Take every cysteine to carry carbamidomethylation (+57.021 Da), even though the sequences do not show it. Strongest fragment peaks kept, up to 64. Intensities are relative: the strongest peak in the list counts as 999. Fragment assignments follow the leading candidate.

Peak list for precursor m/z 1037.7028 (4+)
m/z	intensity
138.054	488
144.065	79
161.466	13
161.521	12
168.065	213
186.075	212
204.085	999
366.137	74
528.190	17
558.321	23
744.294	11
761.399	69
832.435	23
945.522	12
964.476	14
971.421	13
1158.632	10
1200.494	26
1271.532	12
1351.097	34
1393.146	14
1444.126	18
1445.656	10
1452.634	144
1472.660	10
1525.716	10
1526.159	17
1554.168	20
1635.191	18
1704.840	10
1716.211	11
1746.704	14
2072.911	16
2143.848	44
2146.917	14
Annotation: none made
Putative peptide: no peptide assigned
Measured neutral mass: 4146.782 Da

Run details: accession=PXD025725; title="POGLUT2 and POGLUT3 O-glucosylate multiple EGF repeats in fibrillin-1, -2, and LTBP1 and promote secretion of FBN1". The sample material stems from Homo sapiens. For digestion, trypsin was used. Run on Q Exactive, fragmented with HCD.